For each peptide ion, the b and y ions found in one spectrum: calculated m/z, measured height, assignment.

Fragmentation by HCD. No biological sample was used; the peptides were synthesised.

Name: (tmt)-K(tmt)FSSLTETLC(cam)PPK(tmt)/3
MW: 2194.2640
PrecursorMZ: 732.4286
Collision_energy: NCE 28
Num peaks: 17
237.168 1 y2(2+)
285.694 17 y3(2+)
365.710 5 y4(2+)
376.276 12 y1
454.784 1 b4(2+)
473.328 12 y2
511.326 3 b5(2+)
561.850 5 b6(2+)
570.381 41 y3
626.371 13 b7(2+)
676.895 27 b8(2+)
730.412 16 y4
733.437 100 b9(2+)
804.929 1 y12(2+)
813.452 21 b10(2+)
843.496 3 y5
944.544 1 y6

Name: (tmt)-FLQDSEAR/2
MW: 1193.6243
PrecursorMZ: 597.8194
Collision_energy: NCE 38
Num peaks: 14
175.119 76 y1
246.156 60 y2
375.199 4 y3
377.239 46 b1
462.231 100 y4
490.323 29 b2
577.258 8 y5
618.381 18 b3
705.316 10 y6
733.408 58 b4
818.400 20 y7
820.440 16 b5
949.483 28 b6
1020.520 11 b7

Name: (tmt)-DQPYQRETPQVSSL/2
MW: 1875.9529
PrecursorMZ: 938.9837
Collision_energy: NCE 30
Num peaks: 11
345.197 100 b1
473.256 62 b2
624.315 12 b8(2+)
630.346 38 y6
736.870 88 b10(2+)
786.404 88 b11(2+)
829.920 62 b12(2+)
873.436 38 b13(2+)
1247.622 12 b8
1404.712 38 y12
1532.770 25 y13

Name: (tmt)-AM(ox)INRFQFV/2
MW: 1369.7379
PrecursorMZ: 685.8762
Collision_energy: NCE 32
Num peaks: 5
265.155 100 y2
301.207 100 b1
416.239 50 b5(2+)
553.803 100 b7(2+)
627.337 100 b8(2+)

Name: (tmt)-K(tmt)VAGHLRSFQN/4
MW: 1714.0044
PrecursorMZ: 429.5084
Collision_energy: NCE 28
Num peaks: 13
133.061 24 y1
261.119 1 y2
317.876 8 b5(3+)
379.270 1 b3(2+)
407.605 7 b7(3+)
407.781 25 b4(2+)
436.615 8 b8(3+)
476.311 36 b5(2+)
485.638 37 b9(3+)
528.324 100 b10(3+)
651.321 3 y5
727.953 2 b9(2+)
764.405 3 y6

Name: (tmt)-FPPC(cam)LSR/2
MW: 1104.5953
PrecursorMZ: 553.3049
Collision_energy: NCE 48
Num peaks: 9
175.119 51 y1
262.151 11 y2
375.235 6 y3
377.239 100 b1
474.291 8 b2
535.266 5 y4
632.318 14 y5
729.371 16 y6
731.375 5 b4

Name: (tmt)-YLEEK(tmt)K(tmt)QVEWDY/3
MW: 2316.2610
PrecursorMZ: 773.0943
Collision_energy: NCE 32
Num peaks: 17
182.081 10 y1
297.108 10 y2
393.234 60 b1
506.318 30 b2
561.334 20 b5(2+)
635.360 60 b3
739.963 30 b6(2+)
764.403 90 b4
777.440 50 y8(2+)
803.992 70 b7(2+)
841.961 50 y9(2+)
853.526 60 b8(2+)
906.483 30 y10(2+)
918.048 100 b9(2+)
963.025 70 y11(2+)
1068.601 20 b11(2+)
1196.615 20 y7

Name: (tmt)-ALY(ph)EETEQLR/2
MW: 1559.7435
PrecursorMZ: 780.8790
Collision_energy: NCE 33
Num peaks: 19
175.119 100 y1
288.203 24 y2
301.207 90 b1
414.291 43 b2
416.262 59 y3
545.304 16 y4
630.779 2 y9(2+)
646.352 37 y5
657.321 19 b3
775.394 21 y6
786.364 24 b4
904.437 9 y7
915.406 33 b5
1016.454 11 b6
1145.496 26 b7
1147.467 14 y8
1260.551 31 y9
1273.555 20 b8
1386.639 20 b9

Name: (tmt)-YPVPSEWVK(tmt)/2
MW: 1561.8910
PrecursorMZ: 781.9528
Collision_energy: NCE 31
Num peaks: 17
376.276 35 y1
393.234 100 b1
475.344 16 y2
487.779 16 y6(2+)
490.286 13 b2
537.313 1 y7(2+)
585.840 4 y8(2+)
589.355 41 b3
661.423 23 y3
790.466 7 y4
877.498 7 y5
902.482 11 b6
974.551 87 y6
1073.619 7 y7
1088.561 7 b7
1170.672 90 y8
1187.630 8 b8